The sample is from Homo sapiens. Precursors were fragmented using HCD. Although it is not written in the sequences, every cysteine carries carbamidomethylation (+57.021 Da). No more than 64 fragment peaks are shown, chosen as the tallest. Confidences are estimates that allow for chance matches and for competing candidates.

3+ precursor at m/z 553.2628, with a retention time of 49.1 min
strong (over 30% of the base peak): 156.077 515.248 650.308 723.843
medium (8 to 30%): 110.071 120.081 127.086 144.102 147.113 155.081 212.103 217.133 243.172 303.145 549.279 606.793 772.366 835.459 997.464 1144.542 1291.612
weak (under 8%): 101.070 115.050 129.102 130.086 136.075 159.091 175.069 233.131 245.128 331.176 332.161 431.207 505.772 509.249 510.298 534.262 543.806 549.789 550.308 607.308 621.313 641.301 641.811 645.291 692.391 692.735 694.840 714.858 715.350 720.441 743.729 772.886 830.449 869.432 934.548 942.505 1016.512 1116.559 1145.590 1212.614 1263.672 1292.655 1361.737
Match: GGPFSDSYRLFQFH (near certain, 99%)
PTMs: none | Molecular formula: C78H104N20O21 | Theoretical neutral mass: 1656.7685 Da | Bonds covered: 8 of 13 | Protein's organism: Homo sapiens | Measured neutral mass: 1656.767 Da | Order not shown by the fragments: S7-F11
Annotation:
  723.843 y11++
  650.308 y10++
  515.248 y12+++
  156.077 y1
  217.133 internal-PF-CO
  120.081 immonium F
  110.071 immonium H
  303.145 y2
  606.793 y9++
  127.086 internal-GP-CO
  212.103 b3
  549.279 y8++
  772.366 y12++
  155.081 internal-GP
  115.050 b2
  245.128 internal-PF
  136.075 immonium Y
  101.070 immonium Q
  431.207 y3
  332.161 internal-PFS
  641.301 y10-H2O++